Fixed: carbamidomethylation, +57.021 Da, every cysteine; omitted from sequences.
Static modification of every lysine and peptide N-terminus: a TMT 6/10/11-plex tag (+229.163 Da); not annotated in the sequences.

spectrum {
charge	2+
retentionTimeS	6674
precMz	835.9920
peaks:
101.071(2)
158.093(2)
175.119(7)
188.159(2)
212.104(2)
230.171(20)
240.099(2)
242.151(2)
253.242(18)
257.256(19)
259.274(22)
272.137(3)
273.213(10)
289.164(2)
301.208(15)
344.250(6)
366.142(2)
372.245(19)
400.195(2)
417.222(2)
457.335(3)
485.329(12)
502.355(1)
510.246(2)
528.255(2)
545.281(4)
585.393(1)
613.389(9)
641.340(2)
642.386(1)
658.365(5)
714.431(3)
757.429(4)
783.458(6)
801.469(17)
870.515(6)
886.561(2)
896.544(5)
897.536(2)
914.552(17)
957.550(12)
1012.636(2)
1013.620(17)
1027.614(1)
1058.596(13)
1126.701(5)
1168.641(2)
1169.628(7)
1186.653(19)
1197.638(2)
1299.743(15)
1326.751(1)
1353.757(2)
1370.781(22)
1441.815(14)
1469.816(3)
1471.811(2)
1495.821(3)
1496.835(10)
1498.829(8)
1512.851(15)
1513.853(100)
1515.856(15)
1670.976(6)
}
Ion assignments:
101.071  imm(Q)
158.093  y1-NH3
175.119  y1
230.171  whole tag
242.151  internal-LQ
272.137  y2-NH3
273.213  a1
289.164  y2
301.208  b1
344.250  a2
372.245  b2
400.195  y3-NH3
417.222  y3
457.335  a3
485.329  b3
528.255  y4-NH3
545.281  y4
585.393  a4
613.389  b4
641.340  y5-NH3
658.365  y5
714.431  b5
757.429  y6
783.458  b6-H2O
801.469  b6
870.515  y7
886.561  a7
896.544  b7-H2O
914.552  b7
957.550  y8
1013.620  b8
1058.596  y9
1126.701  b9
1168.641  y10-H2O
1169.628  y10-NH3
1186.653  y10
1299.743  y11
1353.757  y12-NH3
1370.781  y12
1670.976  prec
Candidate sequences:
1. AALQTSLVIQQNR 99%
Modified residues: only the fixed ones | Share of listed intensity explained: 56% | Bond coverage: 12 of 12 | Source protein: Radial spoke head protein 9 homolog (MGAL_10B012726, A0A8B6GLW0) | Observed mass: 1669.969 Da

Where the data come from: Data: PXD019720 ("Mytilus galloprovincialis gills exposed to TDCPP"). Source organism: Mytilus galloprovincialis. Sample conditions: run type: fraction series; material: gills; mixed conditions: control, solvent control (acetone) and TDCPP 10 µg/L at 7 and 28 days; extract: high pH reversed-phase peptide fraction; fraction: fraction 7. Enzymatic digestion was performed using trypsin. Acquisition was done on LTQ Orbitrap Elite.